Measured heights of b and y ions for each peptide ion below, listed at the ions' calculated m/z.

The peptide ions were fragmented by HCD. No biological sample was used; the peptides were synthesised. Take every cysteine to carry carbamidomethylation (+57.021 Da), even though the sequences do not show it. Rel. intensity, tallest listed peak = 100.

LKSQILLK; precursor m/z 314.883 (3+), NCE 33
147.113[100.0] <y1>
187.144[2.0] <y3 2+>
242.186[32.0] <b2>
260.197[60.0] <y2>
329.218[6.0] <b3>
373.281[28.0] <y3>
415.279[3.0] <y7 2+>
457.277[17.0] <b4>
486.365[6.0] <y4>
570.361[5.0] <b5>
701.456[9.0] <y6>

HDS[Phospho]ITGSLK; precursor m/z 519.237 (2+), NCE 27
147.113[83.0] <y1>
253.093[100.0] <b2>
260.197[26.0] <y2>
347.229[13.0] <y3>
389.642[4.0] <b7 2+>
404.250[31.0] <y4>
420.091[19.0] <b3>
505.298[35.0] <y5>
533.176[4.0] <b4>
618.382[35.0] <y6>
634.223[5.0] <b5>
691.245[13.0] <b6>
778.277[21.0] <b7>
785.380[35.0] <y7>
891.361[15.0] <b8>
900.407[37.0] <y8>

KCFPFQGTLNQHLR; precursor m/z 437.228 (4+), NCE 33
175.119[100.0] <y1>
267.131[2.6] <b4 2+>
288.203[68.4] <y2>
289.133[7.9] <b2>
334.185[18.4] <y5 2+>
340.665[2.6] <b5 2+>
356.197[2.6] <y9 3+>
390.727[25.0] <y6 2+>
405.219[1.3] <y10 3+>
425.262[44.8] <y3>
436.201[98.7] <b3>
437.570[5.3] <y11 3+>
441.251[13.2] <y7 2+>
469.762[32.9] <y8 2+>
533.254[52.6] <b4>
533.791[3.9] <y9 2+>
553.320[31.6] <y4>
667.363[61.9] <y5>
680.323[15.8] <b5>
780.448[17.1] <y6>
881.495[5.3] <y7>
938.517[5.3] <y8>